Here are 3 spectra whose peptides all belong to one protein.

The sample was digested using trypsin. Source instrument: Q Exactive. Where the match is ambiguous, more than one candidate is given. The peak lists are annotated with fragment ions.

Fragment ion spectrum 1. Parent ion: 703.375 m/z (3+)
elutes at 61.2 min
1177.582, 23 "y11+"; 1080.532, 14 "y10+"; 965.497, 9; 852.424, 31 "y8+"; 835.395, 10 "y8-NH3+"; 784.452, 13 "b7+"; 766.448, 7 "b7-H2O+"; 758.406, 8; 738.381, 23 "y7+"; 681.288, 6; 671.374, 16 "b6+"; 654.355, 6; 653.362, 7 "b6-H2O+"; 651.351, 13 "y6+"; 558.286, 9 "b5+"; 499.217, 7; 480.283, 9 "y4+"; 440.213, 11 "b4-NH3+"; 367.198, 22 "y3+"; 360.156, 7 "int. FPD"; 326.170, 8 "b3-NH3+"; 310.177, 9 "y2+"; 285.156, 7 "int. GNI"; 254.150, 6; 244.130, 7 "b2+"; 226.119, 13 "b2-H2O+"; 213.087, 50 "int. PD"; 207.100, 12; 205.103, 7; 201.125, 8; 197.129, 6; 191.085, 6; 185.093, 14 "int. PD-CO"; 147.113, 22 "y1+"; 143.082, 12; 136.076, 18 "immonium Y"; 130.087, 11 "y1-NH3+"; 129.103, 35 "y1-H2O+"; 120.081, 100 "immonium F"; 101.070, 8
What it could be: {"DKVNTLIFPDLNSGNIGYK": "99%"}

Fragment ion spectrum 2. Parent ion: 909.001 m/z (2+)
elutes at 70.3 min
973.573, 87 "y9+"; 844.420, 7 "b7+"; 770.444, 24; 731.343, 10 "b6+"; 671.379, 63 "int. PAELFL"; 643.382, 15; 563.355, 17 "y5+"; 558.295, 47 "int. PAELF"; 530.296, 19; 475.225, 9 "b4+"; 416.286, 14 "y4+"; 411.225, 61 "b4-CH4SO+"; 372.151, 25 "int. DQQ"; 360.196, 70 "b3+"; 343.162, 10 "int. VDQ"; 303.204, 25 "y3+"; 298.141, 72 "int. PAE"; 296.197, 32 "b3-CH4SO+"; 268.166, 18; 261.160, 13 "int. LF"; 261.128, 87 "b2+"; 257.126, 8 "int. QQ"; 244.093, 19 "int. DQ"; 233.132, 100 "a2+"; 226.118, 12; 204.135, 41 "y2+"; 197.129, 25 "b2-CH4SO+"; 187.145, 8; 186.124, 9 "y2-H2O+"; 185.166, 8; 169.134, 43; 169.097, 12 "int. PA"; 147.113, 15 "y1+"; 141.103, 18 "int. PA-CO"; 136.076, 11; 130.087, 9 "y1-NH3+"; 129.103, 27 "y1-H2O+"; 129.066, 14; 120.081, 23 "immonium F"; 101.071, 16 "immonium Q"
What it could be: {"M[+15.9949]LVDQQIPAELFLVGK": "99%"}

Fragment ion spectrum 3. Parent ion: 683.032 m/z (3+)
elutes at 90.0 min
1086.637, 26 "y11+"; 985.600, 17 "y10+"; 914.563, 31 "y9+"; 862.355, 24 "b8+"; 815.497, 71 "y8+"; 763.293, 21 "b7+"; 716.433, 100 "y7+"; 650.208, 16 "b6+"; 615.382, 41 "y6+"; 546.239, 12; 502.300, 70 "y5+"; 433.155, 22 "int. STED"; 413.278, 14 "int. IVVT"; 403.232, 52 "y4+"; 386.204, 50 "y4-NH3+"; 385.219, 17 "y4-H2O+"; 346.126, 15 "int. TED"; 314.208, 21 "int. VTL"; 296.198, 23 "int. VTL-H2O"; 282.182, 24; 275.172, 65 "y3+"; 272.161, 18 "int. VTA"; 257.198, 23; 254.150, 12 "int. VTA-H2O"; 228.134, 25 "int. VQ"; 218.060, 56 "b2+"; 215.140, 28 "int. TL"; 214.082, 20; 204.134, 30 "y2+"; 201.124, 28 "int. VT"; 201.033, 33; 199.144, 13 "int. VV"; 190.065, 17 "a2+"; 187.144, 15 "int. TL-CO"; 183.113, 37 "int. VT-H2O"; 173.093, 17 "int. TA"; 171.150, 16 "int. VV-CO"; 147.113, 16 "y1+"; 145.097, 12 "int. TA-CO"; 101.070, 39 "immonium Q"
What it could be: {"GC[+57.0215]STEDIVVTAVVTLVQAGK": "99%"}

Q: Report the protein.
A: Phosphate acetyltransferase (HMPREF9195_00377, A0AA87NUD3, Treponema medium).

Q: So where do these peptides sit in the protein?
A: MLVDQQIPAELFLVGK (34-49), DKVNTLIFPDLNSGNIGYK (269-287), GCSTEDIVVTAVVTLVQAGK (315-334).

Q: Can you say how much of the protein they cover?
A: 16% coverage, from 55 of 335 residues.